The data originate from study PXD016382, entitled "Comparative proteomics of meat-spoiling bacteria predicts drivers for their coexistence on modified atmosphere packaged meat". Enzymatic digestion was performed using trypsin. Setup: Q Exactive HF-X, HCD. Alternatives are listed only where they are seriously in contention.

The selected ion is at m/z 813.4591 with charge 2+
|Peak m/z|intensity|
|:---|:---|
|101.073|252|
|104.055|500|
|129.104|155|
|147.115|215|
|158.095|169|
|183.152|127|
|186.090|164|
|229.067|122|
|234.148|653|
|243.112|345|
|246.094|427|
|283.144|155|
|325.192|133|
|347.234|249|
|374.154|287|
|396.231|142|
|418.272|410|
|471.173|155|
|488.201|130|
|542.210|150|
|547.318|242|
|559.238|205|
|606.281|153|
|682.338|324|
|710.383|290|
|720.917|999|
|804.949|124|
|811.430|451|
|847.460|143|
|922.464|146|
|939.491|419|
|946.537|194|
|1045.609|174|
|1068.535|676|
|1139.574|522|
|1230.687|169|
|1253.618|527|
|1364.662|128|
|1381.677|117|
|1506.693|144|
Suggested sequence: NAPINAVVLKGEDASK
Posterior probability: 0.99
Modified residues: none; Intensity explained: 34%; Backbone bonds with an ion: 9 of 15; Protein match: Putative hemin transport system permease protein HrtB (BTBSAS_210012, A0A1D2KDE2); Residues: 195-210; Organism: Brochothrix thermosphacta; Residues whose order the peaks leave open: N1-A2, N5-A6, L9-K10, G11-A14
What each peak is: 720.917 -> y14++, 234.148 -> y2, 147.115 -> y1, 946.537 -> y9, 1045.609 -> y10, 158.095 -> a2, 1230.687 -> y12, 186.090 -> b2, 129.104 -> y1-H2O, 283.144 -> b3, 606.281 -> y6, 847.460 -> y8, 396.231 -> b4, 325.192 -> int. PIN, 804.949 -> precursor-NH3++